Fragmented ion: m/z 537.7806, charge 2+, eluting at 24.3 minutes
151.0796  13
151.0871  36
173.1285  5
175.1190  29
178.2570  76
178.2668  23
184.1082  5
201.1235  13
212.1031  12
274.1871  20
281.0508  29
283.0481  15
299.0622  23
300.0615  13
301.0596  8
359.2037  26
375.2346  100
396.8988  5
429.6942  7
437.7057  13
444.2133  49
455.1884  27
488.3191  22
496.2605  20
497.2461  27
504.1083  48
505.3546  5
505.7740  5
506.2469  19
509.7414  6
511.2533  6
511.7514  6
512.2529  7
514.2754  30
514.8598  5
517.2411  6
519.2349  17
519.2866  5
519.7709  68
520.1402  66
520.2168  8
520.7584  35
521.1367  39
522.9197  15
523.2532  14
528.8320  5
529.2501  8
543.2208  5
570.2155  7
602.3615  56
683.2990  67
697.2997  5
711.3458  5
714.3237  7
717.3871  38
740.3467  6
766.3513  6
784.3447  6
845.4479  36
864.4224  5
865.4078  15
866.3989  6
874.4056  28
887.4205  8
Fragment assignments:
- 175.1190: y(1)
- 274.1871: y(2)
- 375.2346: y(3)
- 488.3191: y(4)
- 602.3615: y(5)
- 717.3871: y(6)
- 845.4479: y(7)
- 212.1031: b(2)-H2O
- 455.1884: b(4)-H2O
- 570.2155: b(5)-NH3
- 683.2990: b(6)-NH3
- 784.3447: b(7)-NH3
Rank 1: QTQDNITVR, 0.99
Mods: none
Backbone bonds with an ion: 7 of 8
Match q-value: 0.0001
From protein: Regulator of nonsense transcripts 1 (UPF1, Q92900)
Residues: 324-332
Organism: Homo sapiens
Neutral mass: 1073.547 Da
Order not fixed by the main ion series: Q1-T2

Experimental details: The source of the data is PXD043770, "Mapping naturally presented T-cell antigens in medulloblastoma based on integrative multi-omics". Source organism: Homo sapiens. Sample conditions: material: brain tumor tissue; clinical group: medulloblastoma; extract: HLA class I immunoprecipitation (W6/32). The experiment did not involve protease digestion of the sample. Acquisition: CID on Orbitrap Fusion Lumos.